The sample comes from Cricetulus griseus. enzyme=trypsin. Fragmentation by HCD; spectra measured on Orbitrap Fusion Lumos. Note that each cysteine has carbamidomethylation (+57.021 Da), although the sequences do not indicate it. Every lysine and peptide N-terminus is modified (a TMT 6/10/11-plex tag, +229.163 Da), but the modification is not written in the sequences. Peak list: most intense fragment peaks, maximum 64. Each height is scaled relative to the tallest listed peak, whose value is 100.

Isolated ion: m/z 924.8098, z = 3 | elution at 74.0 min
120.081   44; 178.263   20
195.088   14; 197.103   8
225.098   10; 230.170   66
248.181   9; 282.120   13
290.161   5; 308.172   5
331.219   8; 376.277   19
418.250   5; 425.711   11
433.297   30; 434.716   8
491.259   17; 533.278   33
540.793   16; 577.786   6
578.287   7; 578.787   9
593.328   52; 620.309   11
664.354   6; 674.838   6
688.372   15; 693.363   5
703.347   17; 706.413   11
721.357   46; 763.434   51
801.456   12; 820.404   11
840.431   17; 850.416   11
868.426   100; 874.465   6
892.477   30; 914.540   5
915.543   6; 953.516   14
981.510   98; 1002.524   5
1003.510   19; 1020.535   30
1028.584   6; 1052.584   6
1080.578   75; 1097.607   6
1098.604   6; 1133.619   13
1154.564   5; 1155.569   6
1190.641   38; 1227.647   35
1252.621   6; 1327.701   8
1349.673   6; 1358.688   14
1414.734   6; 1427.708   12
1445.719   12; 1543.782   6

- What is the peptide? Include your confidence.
  1) TSDSTFLVFMSHGIQEGICGK | high

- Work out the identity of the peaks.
  868.426: b6, 981.510: b7, 1080.578: b8, 230.170: tag ion, 593.328: y3, 763.434: y5, 721.357: b5, 120.081: F immonium, 1190.641: y9, 1227.647: b9, 533.278: b3, 892.477: y6, 433.297: y2, 1020.535: y7, 1003.510: y7-NH3, 376.277: y1, 703.347: b5-H2O, 840.431: a6, 195.088: HG internal, 1358.688: b10, 953.516: a7, 282.120: SHG internal, 1133.619: y8, 1445.719: b11, 1427.708: b11-H2O, 820.404: b13 2+, 850.416: b6-H2O, 620.309: b4, 706.413: y4, 225.098: SH internal, 1327.701: y10, 331.219: b1, 197.103: SH-CO internal, 1052.584: a8, 664.354: y10 2+, 1414.734: y11, 874.465: y6-H2O, 418.250: b2, 1002.524: y7-H2O, 308.172: HGI internal, 693.363: a5